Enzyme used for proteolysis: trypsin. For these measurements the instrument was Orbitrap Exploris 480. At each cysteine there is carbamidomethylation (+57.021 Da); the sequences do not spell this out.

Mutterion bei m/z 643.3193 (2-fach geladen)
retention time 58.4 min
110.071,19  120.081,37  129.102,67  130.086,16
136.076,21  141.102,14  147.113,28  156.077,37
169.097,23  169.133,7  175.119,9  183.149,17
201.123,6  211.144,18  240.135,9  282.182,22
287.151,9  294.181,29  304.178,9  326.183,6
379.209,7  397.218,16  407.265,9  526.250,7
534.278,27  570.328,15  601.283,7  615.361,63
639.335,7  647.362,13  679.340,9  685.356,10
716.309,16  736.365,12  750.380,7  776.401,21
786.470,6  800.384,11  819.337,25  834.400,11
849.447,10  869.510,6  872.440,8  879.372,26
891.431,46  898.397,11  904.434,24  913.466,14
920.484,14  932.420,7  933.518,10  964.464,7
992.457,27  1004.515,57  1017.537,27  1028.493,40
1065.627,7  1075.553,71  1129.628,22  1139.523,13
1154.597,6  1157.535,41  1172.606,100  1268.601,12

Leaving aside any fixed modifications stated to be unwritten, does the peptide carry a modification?
None.

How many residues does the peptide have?
Its length is 10 residues.

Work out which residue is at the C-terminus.
It is lysine (K).

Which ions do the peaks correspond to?
| m/z | ion |
|---|---|
| 147.113 | y1 +K |
| 294.181 | y2 +F |
| 407.265 | y3 +L |
| 570.328 | y4 +Y |
| 685.356 | y5 +D |
| 800.384 | y6 +D |
| 913.466 | y7 +L |
| 1028.493 | y8 +D |
| 1157.535 | y9 +E |
| 601.283 | b5 |
| 716.309 | b6 +D |
| 879.372 | b7 +Y |
| 992.457 | b8 +L |
| 1139.523 | b9 +F |
| 129.102 | y1-H2O |
| 130.086 | y1-NH3 |
| 240.135 | b2-H2O |
| 964.464 | a8 |
| 120.081 | F immonium |
| 136.076 | Y immonium |

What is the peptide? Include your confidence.
* KEDLDDYLFK: 0.99

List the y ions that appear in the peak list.
y1, y2, y3, y4, y5, y6, y7, y8 and y9.